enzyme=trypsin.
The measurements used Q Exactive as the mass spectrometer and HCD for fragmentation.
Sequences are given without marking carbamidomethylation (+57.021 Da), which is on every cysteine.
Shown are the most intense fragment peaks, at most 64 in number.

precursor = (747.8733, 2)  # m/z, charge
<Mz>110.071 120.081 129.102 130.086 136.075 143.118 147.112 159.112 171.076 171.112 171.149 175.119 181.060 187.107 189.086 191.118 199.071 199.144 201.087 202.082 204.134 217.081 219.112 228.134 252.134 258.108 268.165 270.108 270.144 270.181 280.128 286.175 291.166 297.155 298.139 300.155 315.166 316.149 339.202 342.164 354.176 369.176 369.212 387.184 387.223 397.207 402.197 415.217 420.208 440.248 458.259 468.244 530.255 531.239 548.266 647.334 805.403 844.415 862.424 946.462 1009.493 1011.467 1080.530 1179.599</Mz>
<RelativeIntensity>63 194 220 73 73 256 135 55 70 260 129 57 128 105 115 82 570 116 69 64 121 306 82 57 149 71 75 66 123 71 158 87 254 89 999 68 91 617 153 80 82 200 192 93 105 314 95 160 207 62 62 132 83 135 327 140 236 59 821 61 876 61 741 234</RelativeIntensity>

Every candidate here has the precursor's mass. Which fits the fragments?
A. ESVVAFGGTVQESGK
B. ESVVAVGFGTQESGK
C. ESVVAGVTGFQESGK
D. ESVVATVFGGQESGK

A - ESVVAFGGTVQESGK.

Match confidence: 0.99
Peaks accounted for:
120.081 imm. F
129.102 y1-H2O
130.086 y1-NH3
143.118 internal VA-CO
147.112 y1
171.112 internal VA
171.149 internal VV-CO
187.107 y2-NH3
189.086 a2
191.118 internal AF-CO
199.071 b2-H2O
199.144 internal VV
204.134 y2
217.081 b2
219.112 internal AF
228.134 internal VQ
258.108 internal QE
268.165 internal SVV-H2O
270.181 internal VVA
286.175 internal SVV
291.166 y3
298.139 b3-H2O
315.166 internal GGTV
316.149 b3
387.223 a4
397.207 b4-H2O
402.197 y4-H2O
415.217 b4
420.208 y4
468.244 b5-H2O
530.255 y5-H2O
531.239 y5-NH3
548.266 y5
647.334 y6
805.403 y8
844.415 y9-H2O
862.424 y9
1009.493 y10
1080.530 y11
1179.599 y12